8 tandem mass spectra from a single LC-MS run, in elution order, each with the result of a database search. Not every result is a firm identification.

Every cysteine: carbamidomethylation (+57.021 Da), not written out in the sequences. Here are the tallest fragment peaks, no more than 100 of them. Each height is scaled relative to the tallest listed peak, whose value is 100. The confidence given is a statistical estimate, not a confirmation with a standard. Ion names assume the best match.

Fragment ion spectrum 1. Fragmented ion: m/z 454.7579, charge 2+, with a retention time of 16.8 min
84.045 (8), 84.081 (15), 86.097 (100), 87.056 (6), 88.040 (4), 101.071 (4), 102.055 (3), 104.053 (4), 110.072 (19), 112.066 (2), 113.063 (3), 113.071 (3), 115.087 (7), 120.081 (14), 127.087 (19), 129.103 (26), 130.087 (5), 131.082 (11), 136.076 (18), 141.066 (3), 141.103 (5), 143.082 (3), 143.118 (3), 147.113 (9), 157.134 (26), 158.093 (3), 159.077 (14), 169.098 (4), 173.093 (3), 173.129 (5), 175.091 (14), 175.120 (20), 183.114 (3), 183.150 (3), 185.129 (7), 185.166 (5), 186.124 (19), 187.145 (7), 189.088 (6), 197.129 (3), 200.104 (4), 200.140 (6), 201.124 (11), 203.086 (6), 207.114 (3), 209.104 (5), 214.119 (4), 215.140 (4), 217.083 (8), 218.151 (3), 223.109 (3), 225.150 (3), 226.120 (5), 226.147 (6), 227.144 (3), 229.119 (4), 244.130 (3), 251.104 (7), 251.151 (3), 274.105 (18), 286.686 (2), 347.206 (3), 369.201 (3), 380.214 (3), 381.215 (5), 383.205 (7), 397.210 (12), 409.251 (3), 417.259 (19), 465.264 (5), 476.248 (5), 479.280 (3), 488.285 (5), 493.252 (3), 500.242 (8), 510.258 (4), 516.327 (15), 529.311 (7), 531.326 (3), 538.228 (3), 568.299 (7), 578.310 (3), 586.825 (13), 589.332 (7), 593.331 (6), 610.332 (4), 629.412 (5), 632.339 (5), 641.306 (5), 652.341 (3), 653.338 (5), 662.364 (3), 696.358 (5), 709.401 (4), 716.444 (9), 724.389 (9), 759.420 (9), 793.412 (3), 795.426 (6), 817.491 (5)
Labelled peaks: 147.113 (y1 +K), 218.151 (y2 +A), 381.215 (y3 +Y), 510.258 (y4 +E), 724.389 (y6 +TI), 795.426 (y7 +A), 185.129 (b2 +IA), 129.103 (y1-18), 130.087 (y1-17), 200.140 (y2-18), 201.124 (y2-17), 157.134 (a2), 84.045 (immonium E-18), 84.081 (immonium K-17), 86.097 (immonium L/I), 102.055 (immonium E), 136.076 (immonium Y)
Possible sequences: {"IATIEYAK": "85%"}
Precursor error: -0.3 ppm; Neutral mass: 907.501 Da

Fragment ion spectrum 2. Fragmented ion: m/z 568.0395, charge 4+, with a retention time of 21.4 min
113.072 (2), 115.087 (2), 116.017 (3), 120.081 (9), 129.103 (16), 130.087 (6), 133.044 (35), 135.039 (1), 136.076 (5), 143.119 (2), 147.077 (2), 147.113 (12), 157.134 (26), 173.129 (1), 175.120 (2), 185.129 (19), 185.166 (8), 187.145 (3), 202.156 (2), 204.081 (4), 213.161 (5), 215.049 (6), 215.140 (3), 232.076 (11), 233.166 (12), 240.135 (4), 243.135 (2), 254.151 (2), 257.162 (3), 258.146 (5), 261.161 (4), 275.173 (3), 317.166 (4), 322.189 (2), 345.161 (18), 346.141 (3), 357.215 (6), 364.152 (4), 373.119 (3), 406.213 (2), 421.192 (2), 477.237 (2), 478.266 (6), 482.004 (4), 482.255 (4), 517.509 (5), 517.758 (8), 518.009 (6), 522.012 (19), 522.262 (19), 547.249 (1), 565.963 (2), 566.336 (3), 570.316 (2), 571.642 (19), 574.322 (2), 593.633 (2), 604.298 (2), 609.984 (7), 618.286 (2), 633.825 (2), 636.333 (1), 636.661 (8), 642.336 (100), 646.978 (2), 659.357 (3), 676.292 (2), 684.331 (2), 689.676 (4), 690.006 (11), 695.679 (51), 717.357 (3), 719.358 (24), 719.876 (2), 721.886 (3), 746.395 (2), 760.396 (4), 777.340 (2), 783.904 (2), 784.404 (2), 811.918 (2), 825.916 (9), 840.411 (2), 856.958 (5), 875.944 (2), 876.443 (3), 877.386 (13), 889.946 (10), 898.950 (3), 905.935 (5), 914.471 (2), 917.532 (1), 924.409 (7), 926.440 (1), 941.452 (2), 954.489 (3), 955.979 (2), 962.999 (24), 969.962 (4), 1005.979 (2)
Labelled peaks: 147.113 (y1 +K), 275.173 (y2 +Q), 406.213 (y3 +M), 659.357 (y6 +PGV), 721.886 (y13(2+)), 856.958 (y15(2+) +NR), 571.642 (y15(3+)), 914.471 (y16(2+) +D), 609.984 (y16(3+)), 962.999 (y17(2+) +P), 642.336 (y17(3+)), 482.004 (y17(4+)), 695.679 (y18(3+) +C), 522.012 (y18(4+)), 719.358 (y19(3+) +A), 185.129 (b2 +IA), 345.161 (b3 +C), 129.103 (y1-18), 130.087 (y1-17), 257.162 (y2-18), 258.146 (y2-17), 954.489 (y17-17(2+)), 157.134 (a2), 317.166 (a3), 204.081 (internal-AC-28), 232.076 (internal-AC), 254.151 (internal-PGV), 373.119 (internal-CPD), 133.044 (immonium C(cam)), 482.255 (y17(4+) M+1), 522.262 (y18(4+) M+1)
Possible sequences: {"IACPDNRPQMATVRPGVMQK": "99%"}
Precursor error: -0.0 ppm; Neutral mass: 2268.129 Da

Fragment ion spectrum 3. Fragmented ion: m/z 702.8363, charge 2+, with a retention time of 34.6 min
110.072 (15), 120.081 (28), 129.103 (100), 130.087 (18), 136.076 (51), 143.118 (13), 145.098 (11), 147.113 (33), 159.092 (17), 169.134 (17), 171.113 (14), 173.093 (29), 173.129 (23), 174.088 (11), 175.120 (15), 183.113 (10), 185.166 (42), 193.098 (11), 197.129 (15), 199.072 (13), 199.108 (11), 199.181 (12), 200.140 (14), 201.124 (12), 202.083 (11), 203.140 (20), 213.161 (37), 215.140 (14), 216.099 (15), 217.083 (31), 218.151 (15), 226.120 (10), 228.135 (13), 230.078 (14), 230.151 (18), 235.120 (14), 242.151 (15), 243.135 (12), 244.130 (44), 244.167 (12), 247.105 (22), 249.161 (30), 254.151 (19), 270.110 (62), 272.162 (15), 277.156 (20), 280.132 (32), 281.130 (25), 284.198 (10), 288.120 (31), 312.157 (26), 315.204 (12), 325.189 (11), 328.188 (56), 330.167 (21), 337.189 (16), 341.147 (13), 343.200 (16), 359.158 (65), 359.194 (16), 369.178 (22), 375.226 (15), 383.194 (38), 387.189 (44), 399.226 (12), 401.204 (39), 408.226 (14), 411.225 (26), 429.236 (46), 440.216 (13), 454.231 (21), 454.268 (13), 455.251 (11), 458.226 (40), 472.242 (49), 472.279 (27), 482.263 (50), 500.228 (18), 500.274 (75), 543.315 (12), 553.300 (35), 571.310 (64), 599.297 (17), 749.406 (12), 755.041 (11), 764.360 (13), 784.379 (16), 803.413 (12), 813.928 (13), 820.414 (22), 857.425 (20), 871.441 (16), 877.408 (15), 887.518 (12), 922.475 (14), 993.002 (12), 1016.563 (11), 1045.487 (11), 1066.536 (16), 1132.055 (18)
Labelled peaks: 247.105 (y2 +NN), 500.228 (b5), 599.297 (b6 +V), 784.379 (b8 +GQ), 1045.487 (b10 +FN), 230.078 (y2-17), 110.072 (immonium H), 120.081 (immonium F), 136.076 (immonium Y)
Possible sequences: {"AGHYAVGQFNINN": "65%"}
Neutral mass: 1403.658 Da

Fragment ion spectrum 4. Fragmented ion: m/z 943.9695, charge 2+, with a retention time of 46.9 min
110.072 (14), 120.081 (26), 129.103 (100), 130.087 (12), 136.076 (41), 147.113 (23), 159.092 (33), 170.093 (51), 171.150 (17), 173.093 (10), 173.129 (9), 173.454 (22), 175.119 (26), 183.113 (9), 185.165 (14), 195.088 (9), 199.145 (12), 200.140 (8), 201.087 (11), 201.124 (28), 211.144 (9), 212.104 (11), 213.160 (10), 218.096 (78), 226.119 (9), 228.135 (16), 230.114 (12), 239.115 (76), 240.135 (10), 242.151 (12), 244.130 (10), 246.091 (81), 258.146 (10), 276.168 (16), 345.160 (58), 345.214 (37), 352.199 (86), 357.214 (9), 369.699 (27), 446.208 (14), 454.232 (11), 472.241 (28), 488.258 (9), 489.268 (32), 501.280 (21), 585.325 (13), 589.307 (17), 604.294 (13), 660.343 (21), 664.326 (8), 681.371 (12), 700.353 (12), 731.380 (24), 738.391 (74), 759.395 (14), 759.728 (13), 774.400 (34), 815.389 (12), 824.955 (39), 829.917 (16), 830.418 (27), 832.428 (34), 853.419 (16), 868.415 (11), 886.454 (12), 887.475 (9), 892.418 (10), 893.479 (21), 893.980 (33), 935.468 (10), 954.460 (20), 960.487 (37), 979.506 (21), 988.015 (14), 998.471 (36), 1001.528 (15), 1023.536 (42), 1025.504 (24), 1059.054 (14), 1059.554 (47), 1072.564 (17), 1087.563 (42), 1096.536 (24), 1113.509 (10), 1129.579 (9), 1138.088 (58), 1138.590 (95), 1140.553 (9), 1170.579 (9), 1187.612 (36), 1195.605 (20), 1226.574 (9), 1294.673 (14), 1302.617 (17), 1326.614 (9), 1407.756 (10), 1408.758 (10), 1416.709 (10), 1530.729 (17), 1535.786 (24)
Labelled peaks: 147.113 (y1 +K), 345.214 (y3 +PT), 489.268 (y5 +GS), 604.294 (y6 +N[Deamidated]), 774.400 (y8 +GL), 1001.528 (y10 +NI), 1072.564 (y11 +A), 1302.617 (y13 +DD), 1530.729 (y15 +DL), 829.917 (y16(2+) +K), 886.454 (y17(2+) +L), 357.214 (b3 +DLK), 472.241 (b4 +D), 585.325 (b5 +L), 700.353 (b6 +D), 129.103 (y1-18), 130.087 (y1-17), 454.232 (b4-18), 201.124 (a2), 830.418 (y16(2+) M+1)
Possible sequences: {"DLKDLDDANIGLN[Deamidated]GSPTK": "99%"}
Precursor error: -1.3 ppm; Neutral mass: 1885.924 Da

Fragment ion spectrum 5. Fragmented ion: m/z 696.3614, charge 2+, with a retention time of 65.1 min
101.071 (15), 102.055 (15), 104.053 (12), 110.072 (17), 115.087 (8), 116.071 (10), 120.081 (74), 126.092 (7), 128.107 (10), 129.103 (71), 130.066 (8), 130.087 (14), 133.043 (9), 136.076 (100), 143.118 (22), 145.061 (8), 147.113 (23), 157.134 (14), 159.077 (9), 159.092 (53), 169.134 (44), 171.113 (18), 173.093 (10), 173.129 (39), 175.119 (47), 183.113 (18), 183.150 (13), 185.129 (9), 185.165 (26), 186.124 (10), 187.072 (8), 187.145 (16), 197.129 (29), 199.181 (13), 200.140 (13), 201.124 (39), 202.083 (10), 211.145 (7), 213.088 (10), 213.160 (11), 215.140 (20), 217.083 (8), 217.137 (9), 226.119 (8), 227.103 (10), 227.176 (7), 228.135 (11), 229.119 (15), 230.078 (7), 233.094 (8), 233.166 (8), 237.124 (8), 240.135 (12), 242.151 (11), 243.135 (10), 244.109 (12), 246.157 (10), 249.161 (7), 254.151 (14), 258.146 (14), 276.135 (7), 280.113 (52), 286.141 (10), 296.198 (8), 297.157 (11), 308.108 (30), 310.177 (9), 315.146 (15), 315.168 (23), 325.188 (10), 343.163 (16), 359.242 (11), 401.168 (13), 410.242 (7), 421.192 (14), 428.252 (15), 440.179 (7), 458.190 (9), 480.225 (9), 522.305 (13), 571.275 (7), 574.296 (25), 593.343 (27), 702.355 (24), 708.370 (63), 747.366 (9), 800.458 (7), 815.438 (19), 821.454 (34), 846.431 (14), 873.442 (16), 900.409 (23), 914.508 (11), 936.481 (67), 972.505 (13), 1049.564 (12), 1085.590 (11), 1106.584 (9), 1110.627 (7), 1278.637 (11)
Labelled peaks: 175.119 (y1 +R), 246.157 (y2 +A), 359.242 (y3 +I), 522.305 (y4 +Y), 593.343 (y5 +A), 708.370 (y6 +D), 821.454 (y7 +I), 936.481 (y8 +D), 1049.564 (y9 +L), 1106.584 (y10 +G), 1278.637 (y12 +GN[Deamidated]), 171.113 (b2 +LG), 286.141 (b3 +N[Deamidated]), 343.163 (b4 +G), 571.275 (b6 +LD), 143.118 (a2), 258.146 (a3), 315.168 (a4), 230.078 (internal-GN[Deamidated]G), 401.168 (internal-N[Deamidated]GLD), 136.076 (immonium Y)
Possible sequences: {"LGN[Deamidated]GLDIDAYIAR": "99%"}
Precursor error: -0.7 ppm; Neutral mass: 1390.708 Da

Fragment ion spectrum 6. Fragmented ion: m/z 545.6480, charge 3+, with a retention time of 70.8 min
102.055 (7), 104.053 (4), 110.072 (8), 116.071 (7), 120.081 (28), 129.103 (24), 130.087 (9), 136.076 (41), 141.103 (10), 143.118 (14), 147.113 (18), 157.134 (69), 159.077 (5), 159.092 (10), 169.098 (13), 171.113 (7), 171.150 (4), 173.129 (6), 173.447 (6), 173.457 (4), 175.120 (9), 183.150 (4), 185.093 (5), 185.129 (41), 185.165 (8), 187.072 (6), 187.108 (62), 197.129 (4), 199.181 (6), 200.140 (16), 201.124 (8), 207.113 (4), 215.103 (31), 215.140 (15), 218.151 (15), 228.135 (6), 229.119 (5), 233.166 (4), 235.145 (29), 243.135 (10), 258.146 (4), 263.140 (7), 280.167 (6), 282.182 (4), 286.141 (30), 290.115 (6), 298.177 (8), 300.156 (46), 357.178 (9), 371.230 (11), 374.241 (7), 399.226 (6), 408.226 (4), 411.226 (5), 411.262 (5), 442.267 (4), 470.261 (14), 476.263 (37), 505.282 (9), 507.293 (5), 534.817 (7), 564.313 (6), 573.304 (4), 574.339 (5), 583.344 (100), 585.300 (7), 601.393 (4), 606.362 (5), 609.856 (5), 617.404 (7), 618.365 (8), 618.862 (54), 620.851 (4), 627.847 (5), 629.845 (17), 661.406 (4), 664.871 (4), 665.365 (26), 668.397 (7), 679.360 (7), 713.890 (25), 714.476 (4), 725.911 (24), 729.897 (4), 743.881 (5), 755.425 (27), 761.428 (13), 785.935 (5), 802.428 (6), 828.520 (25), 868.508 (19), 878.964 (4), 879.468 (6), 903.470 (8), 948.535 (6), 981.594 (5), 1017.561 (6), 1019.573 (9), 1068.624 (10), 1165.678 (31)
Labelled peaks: 147.113 (y1 +K), 218.151 (y2 +A), 374.241 (y4 +GV), 505.282 (y5 +M), 618.365 (y6 +I), 755.425 (y7 +H), 868.508 (y8 +L), 981.594 (y9 +L), 1068.624 (y10 +S), 534.817 (y10(2+)), 1165.678 (y11 +P), 583.344 (y11(2+)), 618.862 (y12(2+) +A), 668.397 (y13(2+) +V), 725.911 (y14(2+) +D), 761.428 (y15(2+) +A), 185.129 (b2 +LA), 300.156 (b3 +D), 399.226 (b4 +V), 470.261 (b5 +A), 129.103 (y1-18), 130.087 (y1-17), 200.140 (y2-18), 201.124 (y2-17), 574.339 (y11-18(2+)), 609.856 (y12-18(2+)), 157.134 (a2), 371.230 (a4), 442.267 (a5), 141.103 (internal-AP-28), 143.118 (internal-VA-28), 159.077 (internal-AD-28), 169.098 (internal-AP), 171.113 (internal-VA), 185.093 (internal-PS), 187.072 (internal-AD), 187.108 (internal-DV-28), 215.103 (internal-DV), 228.135 (internal-GVA), 280.167 (internal-PSL-18), 286.141 (internal-ADV), 298.177 (internal-PSL), 357.178 (internal-ADVA), 411.262 (internal-PSLL), 661.406 (internal-PSLLHI), 104.053 (immonium M), 110.072 (immonium H)
Possible sequences: {"LADVAPSLLHIMGVAK": "99%"}
Precursor error: -0.2 ppm; Neutral mass: 1633.922 Da

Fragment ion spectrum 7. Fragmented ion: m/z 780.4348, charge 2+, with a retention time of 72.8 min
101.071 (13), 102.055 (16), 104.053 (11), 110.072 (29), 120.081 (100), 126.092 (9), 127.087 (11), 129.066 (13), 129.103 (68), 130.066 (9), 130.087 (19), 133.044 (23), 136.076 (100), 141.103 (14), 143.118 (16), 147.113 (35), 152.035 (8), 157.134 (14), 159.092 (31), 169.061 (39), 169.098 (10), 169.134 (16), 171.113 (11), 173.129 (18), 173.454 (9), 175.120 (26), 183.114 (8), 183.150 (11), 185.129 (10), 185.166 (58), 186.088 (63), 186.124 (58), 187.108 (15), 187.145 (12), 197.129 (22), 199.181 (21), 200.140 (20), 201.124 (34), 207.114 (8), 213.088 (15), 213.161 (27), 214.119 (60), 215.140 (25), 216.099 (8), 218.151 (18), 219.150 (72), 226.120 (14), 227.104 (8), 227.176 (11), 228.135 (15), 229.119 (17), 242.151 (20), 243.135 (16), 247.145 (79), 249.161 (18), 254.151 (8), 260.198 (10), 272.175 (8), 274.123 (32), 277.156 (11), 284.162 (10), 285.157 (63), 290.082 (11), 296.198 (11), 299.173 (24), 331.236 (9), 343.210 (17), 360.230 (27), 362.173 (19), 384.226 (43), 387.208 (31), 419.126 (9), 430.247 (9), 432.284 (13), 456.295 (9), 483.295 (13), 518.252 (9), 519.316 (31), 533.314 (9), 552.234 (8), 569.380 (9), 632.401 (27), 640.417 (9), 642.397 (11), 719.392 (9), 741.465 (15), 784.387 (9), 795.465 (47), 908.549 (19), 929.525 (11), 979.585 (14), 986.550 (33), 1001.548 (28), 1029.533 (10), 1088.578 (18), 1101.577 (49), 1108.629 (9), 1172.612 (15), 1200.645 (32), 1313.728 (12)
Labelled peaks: 187.108 (y2 +PA), 343.210 (y3 +R), 456.295 (y4 +I), 569.380 (y5 +L), 640.417 (y6 +A), 741.465 (y7 +T), 929.525 (y9 +GM), 986.550 (y10 +G), 1101.577 (y11 +D), 1200.645 (y12 +V), 1313.728 (y13 +I), 247.145 (b2 +FV), 360.230 (b3 +I), 169.098 (y2-18), 219.150 (a2), 104.053 (immonium M), 120.081 (immonium F)
Possible sequences: {"FVIVDGGMTALIRPA": "99%"}
Precursor error: +0.6 ppm; Neutral mass: 1558.855 Da

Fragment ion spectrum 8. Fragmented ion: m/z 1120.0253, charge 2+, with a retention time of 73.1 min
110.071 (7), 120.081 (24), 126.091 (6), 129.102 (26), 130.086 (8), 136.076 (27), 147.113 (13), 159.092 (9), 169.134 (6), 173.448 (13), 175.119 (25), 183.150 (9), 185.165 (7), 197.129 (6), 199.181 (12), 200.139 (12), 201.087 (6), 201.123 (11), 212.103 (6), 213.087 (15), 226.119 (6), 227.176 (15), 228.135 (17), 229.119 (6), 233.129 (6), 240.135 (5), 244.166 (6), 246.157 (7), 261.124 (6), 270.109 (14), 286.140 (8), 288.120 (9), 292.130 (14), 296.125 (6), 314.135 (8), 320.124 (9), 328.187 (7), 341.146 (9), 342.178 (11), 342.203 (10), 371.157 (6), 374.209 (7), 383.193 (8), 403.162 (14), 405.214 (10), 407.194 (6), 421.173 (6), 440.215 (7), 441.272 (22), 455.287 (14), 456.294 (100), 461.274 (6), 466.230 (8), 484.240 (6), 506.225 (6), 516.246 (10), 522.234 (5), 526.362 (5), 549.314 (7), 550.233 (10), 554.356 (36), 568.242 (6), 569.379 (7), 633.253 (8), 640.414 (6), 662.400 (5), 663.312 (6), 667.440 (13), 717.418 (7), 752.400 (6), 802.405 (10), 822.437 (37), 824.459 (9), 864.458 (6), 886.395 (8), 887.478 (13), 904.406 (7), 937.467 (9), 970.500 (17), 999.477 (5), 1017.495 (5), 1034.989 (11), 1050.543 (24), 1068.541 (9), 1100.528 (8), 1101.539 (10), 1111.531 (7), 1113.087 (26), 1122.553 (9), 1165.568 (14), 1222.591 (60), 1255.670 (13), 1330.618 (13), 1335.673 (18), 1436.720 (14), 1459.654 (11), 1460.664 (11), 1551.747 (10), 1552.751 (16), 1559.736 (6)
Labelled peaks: 175.119 (y1 +R), 246.157 (y2 +A), 456.294 (y4 +PI), 569.379 (y5 +I), 640.414 (y6 +A), 887.478 (y8 +SC), 1050.543 (y9 +Y), 1165.568 (y10 +D), 1222.591 (y11 +G), 1335.673 (y12 +I), 1436.720 (y13 +T), 1551.747 (y14 +D), 1034.989 (y19(2+)), 383.193 (b4), 484.240 (b5 +T), 904.406 (b9), 1017.495 (b10 +I), 466.230 (b5-18), 886.395 (b9-18), 999.477 (b10-18), 1111.531 (precursor-17(2+)), 270.109 (internal-GPD), 286.140 (internal-IGD), 296.125 (internal-PDT-18), 314.135 (internal-PDT), 320.124 (internal-GFD), 371.157 (internal-GPDT), 421.173 (internal-DTGF), 633.253 (internal-PDTGFD), 120.081 (immonium F), 136.076 (immonium Y), 1552.751 (y14 M+1)
Possible sequences: {"LGPDTGFDTIGDYSCAIPIAR": "90%"}
Precursor error: -11.9 ppm; Neutral mass: 2238.036 Da

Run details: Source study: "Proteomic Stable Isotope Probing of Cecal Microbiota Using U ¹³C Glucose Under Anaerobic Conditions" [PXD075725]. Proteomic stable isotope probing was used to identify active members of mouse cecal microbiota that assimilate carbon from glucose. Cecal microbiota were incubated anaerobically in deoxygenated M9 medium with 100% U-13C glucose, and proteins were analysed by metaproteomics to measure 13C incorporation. Sample conditions: organism: mouse cecal microbiota; treatment: 100% U-13C glucose labelling; medium: deoxygenated M9 medium with 0.3 g/L sodium thioglycolate; setting: anaerobic incubation. The protease here was trypsin. The fragmentation method was HCD, and the measurements were made on Orbitrap Fusion Lumos.